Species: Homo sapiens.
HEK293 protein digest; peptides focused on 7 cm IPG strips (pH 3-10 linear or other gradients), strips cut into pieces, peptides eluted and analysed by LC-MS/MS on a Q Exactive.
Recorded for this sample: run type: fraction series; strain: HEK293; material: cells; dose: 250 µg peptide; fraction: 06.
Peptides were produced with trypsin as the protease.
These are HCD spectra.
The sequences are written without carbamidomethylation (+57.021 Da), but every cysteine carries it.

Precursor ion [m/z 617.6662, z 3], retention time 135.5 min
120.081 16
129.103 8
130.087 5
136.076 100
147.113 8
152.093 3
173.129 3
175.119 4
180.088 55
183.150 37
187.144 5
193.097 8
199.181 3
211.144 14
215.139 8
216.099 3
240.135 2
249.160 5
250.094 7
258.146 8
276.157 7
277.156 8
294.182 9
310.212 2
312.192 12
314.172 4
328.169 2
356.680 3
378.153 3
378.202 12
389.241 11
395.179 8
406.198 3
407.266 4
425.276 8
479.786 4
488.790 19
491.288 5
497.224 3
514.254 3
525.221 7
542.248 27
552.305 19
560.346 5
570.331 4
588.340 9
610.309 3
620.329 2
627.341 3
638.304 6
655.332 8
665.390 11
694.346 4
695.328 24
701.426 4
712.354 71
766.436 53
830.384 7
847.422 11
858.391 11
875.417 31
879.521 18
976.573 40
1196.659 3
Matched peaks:
147.113 y1+ +K
276.157 y2+ +E
389.241 y3+ +L
552.305 y4+ +Y
665.390 y5+ +L
766.436 y6+ +T
879.521 y7+ +I
976.573 y8+ +P
488.790 y8++
570.331 y9++ +Y
1196.659 y10+ +G
655.332 b5+
328.169 b5++
712.354 b6+ +G
356.680 b6++
875.417 b7+ +Y
129.103 y1-H2O+
130.087 y1-NH3+
258.146 y2-H2O+
479.786 y8-H2O++
638.304 b5-NH3+
695.328 b6-NH3+
858.391 b7-NH3+
183.150 PI-CO internal
187.144 IT-CO internal
211.144 PI internal
215.139 IT internal
216.099 SQ internal
249.160 LY-CO internal
277.156 LY internal
294.182 PIT-H2O internal
312.192 PIT internal
378.202 TLY internal
406.198 YLE internal
425.276 PITL internal
491.288 ITLY internal
588.340 PITLY internal
701.426 PITLYL internal
120.081 imm F
136.076 imm Y
Ranked matches:
1) [+42.0106]-HSQFLGYPITLYLEK: 0.45
2) [+42.0106]-HSQFIGYPITLYLEK: 0.45
Leucine and isoleucine cannot be told apart here.